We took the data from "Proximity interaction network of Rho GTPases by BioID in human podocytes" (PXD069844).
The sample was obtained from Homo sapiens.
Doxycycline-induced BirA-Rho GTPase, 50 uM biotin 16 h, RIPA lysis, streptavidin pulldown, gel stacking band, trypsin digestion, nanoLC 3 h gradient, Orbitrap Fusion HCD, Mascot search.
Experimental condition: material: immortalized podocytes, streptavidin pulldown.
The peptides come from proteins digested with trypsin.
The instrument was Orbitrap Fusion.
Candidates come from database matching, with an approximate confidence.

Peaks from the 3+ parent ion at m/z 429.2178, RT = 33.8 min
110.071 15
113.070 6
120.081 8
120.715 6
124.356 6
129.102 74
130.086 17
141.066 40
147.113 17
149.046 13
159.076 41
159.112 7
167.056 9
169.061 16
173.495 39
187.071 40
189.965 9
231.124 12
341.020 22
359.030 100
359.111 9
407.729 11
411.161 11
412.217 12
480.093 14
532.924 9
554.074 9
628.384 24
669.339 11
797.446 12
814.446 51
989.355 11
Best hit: GEEGVGEERPVK [0.90]
Molecular formula: C53H88N16O21; Share of listed intensity explained: 43%; Cleavages seen: 4 of 11; Neutral mass: 1284.632 Da; Order not fixed by the main ion series: G1-E2, E3-V5, G6-E7, E8-V11
Annotated peaks: y1-H2O at 129.102 | y7 at 814.446 | a2 at 159.076 | b2 at 187.071 | y5 at 628.384 | y1 at 147.113 | y1-NH3 at 130.086 | b2-H2O at 169.061 | y7 2+ at 407.729